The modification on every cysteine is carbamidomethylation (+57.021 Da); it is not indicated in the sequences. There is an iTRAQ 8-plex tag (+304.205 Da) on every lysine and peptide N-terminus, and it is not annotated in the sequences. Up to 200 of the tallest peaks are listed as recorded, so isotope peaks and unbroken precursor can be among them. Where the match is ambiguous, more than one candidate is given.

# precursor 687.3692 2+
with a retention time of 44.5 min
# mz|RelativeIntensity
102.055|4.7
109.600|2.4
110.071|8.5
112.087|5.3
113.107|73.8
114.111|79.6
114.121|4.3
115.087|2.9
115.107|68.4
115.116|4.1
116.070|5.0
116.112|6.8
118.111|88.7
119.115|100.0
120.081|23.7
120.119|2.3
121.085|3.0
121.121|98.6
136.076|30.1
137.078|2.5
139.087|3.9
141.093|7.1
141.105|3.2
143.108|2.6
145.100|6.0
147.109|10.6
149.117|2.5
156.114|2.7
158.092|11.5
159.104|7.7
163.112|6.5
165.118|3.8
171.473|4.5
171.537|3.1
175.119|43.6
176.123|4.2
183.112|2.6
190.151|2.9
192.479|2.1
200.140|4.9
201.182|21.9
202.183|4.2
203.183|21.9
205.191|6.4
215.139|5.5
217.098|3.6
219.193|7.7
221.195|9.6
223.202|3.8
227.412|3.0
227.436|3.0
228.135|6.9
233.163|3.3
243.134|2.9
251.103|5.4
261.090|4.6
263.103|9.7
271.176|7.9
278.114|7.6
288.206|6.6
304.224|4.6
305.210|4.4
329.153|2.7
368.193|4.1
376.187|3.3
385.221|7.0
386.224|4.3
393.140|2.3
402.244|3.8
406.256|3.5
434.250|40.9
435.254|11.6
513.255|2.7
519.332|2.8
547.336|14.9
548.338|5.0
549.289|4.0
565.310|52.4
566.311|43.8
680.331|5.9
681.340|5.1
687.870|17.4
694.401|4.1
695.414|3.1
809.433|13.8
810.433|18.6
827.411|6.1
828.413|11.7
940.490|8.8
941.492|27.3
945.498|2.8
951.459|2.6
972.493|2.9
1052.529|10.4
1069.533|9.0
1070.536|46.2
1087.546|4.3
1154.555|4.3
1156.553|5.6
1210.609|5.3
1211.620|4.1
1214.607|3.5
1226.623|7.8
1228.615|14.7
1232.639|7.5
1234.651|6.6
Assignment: ELFDYNLR (0.99)
Mods: only the fixed ones; Elemental formula: C56[13C]7H96N15[15N]O18; Monoisotopic mass: 1372.7294 Da; Precursor mass error: -4.0 ppm; Matched intensity: 62%; Bonds covered: 7 of 7; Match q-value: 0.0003; Observed mass: 1372.724 Da; Order taken from the database: none
What each peak is: 102.055 is immonium E | 112.087 is immonium R-NH3 | 113.107 is reporter ion | 114.111 is reporter ion | 114.121 is reporter ion | 115.107 is reporter ion | 115.116 is reporter ion | 116.112 is reporter ion | 118.111 is reporter ion | 119.115 is reporter ion | 120.119 is reporter ion | 121.121 is reporter ion | 136.076 is immonium Y | 137.078 is immonium Y M+1 | 158.092 is y1-NH3 | 175.119 is y1 | 176.123 is y1 M+1 | 271.176 is y2-NH3 | 288.206 is y2 | 305.210 is cleaved tag | 376.187 is internal LFD | 385.221 is y3-NH3 | 393.140 is internal DYN | 402.244 is y3 | 406.256 is a1 | 434.250 is b1 | 435.254 is b1 M+1 | 547.336 is b2 | 548.338 is b2 M+1 | 565.310 is y4 | 680.331 is y5 | 681.340 is y5 M+1 | 694.401 is b3 | 809.433 is b4 | 827.411 is y6 | 940.490 is y7 | 972.493 is b5 | 1069.533 is b6-NH3

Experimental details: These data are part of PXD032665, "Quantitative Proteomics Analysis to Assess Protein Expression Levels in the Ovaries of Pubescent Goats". Organism: Capra hircus. The sample: strain: Anhui white goat; material: ovary; itraq mix: prepubertal and pubertal ovaries. Enzyme: trypsin. Tandem mass spectra were obtained on Q Exactive HF.